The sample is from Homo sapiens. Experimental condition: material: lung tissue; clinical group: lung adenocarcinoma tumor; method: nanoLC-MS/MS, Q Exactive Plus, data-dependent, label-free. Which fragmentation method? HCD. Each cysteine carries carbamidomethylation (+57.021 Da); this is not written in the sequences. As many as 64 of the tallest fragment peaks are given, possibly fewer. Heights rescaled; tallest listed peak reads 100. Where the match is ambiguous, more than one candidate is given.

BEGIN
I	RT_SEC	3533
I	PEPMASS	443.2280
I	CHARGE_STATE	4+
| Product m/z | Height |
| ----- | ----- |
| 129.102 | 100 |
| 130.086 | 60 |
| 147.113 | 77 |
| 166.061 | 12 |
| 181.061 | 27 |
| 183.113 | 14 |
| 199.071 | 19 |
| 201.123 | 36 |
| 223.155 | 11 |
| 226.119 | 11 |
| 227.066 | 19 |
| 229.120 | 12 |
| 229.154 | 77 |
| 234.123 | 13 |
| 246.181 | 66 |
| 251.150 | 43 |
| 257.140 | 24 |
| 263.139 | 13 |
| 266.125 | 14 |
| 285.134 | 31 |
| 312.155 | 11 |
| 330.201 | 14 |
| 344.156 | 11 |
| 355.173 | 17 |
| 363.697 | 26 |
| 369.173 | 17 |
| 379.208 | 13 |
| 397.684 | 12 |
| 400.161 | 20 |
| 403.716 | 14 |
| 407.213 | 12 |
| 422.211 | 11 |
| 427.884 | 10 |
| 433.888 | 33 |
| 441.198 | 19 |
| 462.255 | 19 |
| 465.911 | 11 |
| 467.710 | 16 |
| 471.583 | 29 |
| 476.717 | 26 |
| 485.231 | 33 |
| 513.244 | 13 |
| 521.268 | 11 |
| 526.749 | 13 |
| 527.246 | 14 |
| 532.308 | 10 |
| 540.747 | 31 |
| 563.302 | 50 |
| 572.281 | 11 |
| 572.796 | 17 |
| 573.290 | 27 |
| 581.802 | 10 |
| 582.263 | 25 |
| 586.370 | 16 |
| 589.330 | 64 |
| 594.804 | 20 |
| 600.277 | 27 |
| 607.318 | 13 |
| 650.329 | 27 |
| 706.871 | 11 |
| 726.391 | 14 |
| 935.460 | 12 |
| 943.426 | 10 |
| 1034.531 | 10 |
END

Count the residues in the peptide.
It has 15 residues.

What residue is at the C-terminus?
Lysine, symbol K.

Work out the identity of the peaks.
y1+ +K = 147.113 | y2+ +V = 246.181 | y4+ +SE = 462.255 | y5+ +T = 563.302 | y7++ +N[Deamidated]K = 403.716 | y8+ +E = 935.460 | y9+ +V = 1034.531 | y10++ +Q = 581.802 | y11++ +H = 650.329 | y11+++ = 433.888 | y12++ +L = 706.871 | y12+++ = 471.583 | y1-H2O+ = 129.102 | y1-NH3+ = 130.086 | y2-NH3+ = 229.154 | y10-H2O++ = 572.796 | y10-NH3++ = 573.290 | b2-H2O+ = 227.066 | internal LHQ = 379.208

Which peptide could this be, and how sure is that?
EDILHQVEN[Deamidated]KTSEVK
Posterior probability: 0.99

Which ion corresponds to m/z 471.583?
That peak, m/z 471.583, is y12+++: the last 12 residues (LHQVENKTSEVK), charge 3+.